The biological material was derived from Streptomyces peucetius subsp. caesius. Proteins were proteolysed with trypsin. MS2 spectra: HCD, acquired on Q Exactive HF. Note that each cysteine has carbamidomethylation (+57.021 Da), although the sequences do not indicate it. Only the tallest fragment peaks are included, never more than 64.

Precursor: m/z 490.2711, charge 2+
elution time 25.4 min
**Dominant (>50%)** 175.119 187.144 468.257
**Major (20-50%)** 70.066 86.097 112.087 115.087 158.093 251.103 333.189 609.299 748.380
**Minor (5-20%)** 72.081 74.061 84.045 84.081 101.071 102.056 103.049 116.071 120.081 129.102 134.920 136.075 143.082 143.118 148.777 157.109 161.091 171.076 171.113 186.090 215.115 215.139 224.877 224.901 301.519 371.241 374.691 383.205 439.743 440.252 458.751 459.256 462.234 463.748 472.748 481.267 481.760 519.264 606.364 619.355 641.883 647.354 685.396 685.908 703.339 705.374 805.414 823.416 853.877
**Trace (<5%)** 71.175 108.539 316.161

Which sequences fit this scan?
TIRFETGR - 99%

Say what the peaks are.
74.061 a1, 84.045 Imm-E-H2O, 86.097 Imm-L/I, 102.056 Imm-E, 112.087 Imm-R-NH3, 120.081 Imm-F, 157.109 y1-H2O, 158.093 y1-NH3, 175.119 y1, 187.144 a2, 215.115 y2-NH3, 215.139 b2, 316.161 y3-NH3, 333.189 y3, 371.241 b3, 374.691 y6-NH3 2+, 383.205 y6 2+, 439.743 y7 2+, 462.234 y4, 481.267 precursor-H2O 2+, 481.760 precursor-NH3 2+, 609.299 y5, 619.355 a5, 647.354 b5, 748.380 y6-NH3, 805.414 b7

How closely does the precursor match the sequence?
Theory gives m/z 490.2696; the error is then +3.0 ppm.

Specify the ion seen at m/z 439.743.
m/z 439.743 is due to y7 2+, that is, the last 7 residues (IRFETGR), charge 2+.

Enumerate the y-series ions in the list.
y1, y3, y4, y5, y6 and y7.

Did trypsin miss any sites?
1, namely after R3.